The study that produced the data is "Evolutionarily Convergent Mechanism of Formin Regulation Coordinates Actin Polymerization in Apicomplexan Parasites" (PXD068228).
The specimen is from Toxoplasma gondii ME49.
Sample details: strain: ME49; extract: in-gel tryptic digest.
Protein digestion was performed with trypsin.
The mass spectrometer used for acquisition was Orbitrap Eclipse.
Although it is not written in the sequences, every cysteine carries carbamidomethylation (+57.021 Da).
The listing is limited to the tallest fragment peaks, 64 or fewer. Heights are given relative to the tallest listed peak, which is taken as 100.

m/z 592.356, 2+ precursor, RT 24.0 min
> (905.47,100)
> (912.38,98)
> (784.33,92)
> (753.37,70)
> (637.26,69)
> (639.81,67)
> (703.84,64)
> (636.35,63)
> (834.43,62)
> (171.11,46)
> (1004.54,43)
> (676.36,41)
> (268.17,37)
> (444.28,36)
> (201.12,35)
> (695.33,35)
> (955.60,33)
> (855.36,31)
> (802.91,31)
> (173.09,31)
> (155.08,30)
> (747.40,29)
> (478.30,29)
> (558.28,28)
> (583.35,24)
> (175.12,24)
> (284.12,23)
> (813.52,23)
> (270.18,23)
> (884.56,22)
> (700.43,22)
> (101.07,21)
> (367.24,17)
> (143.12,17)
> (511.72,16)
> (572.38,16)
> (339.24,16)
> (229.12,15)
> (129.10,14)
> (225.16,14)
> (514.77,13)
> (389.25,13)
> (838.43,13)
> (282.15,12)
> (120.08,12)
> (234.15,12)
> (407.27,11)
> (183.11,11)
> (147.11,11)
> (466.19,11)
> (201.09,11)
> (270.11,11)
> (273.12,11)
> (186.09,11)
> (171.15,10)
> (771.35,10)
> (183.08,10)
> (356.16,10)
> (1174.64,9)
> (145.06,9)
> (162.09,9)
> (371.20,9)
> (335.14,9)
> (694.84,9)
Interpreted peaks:
  147.11 y1
  234.15 y2
  444.28 y4
  572.38 y5
  700.43 y6
  813.52 y7
  407.27 y7 2+
  884.56 y8
  955.60 y9
  478.30 y9 2+
  229.12 b2
  371.20 b4
  129.10 y1-H2O
  282.15 b3-H2O
  201.12 a2
  583.35 precursor-H2O 2+
  101.07 Q immonium
Top candidate: EVAALQKPLSK
Reliability: 99%
Alternative assignments: nothing close
Mods: none; Chemical formula: C53H94N14O16; Monoisotopic mass: 1182.6972 Da; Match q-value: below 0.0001; Source protein: FUSE-binding protein 2 / KH-type splicing regulatory protein (FUBP2, A0A125YI48); Position in protein: 157-167; Organism: Toxoplasma gondii; Order not shown by the fragments: E1-V2, P8-L9
Probable second peptide in the scan: EATSDPGLVASAGTEGGKK, charge 3, m/z 592.30; its peaks: b2 201.09, y4 389.25, y7 676.36, y8 747.40, b8 771.35, y9 834.43, y10 905.47, y11 1004.54